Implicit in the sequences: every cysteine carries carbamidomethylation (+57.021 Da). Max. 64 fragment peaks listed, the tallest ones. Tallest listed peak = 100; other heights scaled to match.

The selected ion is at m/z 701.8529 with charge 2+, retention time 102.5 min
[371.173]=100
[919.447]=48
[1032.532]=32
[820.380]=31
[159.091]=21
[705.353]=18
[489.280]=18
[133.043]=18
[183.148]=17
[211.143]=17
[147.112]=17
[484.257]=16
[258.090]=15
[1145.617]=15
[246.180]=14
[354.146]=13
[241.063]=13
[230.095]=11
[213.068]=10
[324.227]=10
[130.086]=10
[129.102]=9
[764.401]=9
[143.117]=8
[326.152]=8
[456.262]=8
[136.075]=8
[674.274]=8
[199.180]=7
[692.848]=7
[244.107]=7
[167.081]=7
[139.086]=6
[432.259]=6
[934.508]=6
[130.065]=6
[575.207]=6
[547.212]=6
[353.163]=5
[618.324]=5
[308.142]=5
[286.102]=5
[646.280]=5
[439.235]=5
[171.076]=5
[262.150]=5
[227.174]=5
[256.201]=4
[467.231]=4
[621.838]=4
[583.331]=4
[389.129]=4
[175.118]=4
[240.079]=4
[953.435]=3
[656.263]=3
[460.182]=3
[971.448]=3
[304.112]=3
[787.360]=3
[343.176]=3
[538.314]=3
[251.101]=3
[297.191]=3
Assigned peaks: 129.102 = y1-H2O | 130.086 = y1-NH3 | 133.043 = a1 | 147.112 = y1 | 159.091 = W immonium | 183.148 = int PL-CO | 199.180 = int LL-CO | 211.143 = int PL | 227.174 = int LL | 230.095 = a2 | 240.079 = b2-H2O | 244.107 = int GW | 246.180 = y2 | 258.090 = b2 | 324.227 = int PLL | 343.176 = a3 | 353.163 = b3-H2O | 371.173 = b3 | 389.129 = int DSEG | 432.259 = y3 | 456.262 = a4 | 460.182 = int SEGW | 484.257 = b4 | 489.280 = y4 | 583.331 = b5 | 618.324 = y5 | 621.838 = y11²⁺ | 692.848 = prec-H2O²⁺ | 705.353 = y6 | 820.380 = y7 | 919.447 = y8 | 953.435 = b9-H2O | 971.448 = b9 | 1032.532 = y9 | 1145.617 = y10
Peptide: CPLLVDSEGWVK
How sure: 99%
Molecular formula: C63H99N15O19S
Monoisotopic mass: 1401.6962 Da
Error: -3.6 ppm
Bonds covered: 11 of 11
Precursor neutral mass: 1401.691 Da
Order not fixed by the main ion series: none

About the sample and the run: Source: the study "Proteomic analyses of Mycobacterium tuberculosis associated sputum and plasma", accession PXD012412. Species in the dataset: Mycobacterium tuberculosis and Homo sapiens. The sample: extract: FASP tryptic digest. Protease: trypsin. The mass spectrometer used was Q Exactive, with HCD as the fragmentation method.